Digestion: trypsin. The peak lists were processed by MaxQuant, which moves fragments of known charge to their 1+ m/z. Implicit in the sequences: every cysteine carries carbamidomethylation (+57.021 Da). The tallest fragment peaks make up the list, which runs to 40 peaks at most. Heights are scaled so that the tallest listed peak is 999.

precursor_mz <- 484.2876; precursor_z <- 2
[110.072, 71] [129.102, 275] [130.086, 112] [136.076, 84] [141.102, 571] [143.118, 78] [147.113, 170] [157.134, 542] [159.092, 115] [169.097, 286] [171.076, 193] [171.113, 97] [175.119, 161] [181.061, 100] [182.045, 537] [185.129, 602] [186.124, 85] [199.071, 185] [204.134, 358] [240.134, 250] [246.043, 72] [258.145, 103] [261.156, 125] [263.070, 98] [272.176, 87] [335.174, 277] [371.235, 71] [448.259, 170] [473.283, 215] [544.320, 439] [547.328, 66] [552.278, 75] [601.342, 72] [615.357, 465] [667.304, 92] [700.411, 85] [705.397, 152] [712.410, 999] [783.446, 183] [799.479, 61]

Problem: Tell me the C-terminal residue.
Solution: It is arginine (R).

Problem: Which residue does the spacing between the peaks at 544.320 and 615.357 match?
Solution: A difference of 71.037 is observed; it matches alanine (A), residue mass 71.037.

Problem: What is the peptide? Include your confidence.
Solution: ALAPAAGLGAR - 99%

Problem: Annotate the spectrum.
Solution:
mz,ion
712.410,y8
185.129,b2
141.102,internal AP-28
157.134,a2
615.357,y7
544.320,y6
169.097,internal AP
240.134,internal APA
473.283,y5
783.446,y9
175.119,y1
171.113,internal GL
143.118,internal GL-28

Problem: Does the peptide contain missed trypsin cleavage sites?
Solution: None present.

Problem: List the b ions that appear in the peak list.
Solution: b2.

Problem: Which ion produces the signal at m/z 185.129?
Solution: The m/z 185.129 peak is b2, meaning the first 2 residues (AL), charge 1+.

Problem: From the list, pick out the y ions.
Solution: y1, y5, y6, y7, y8 and y9.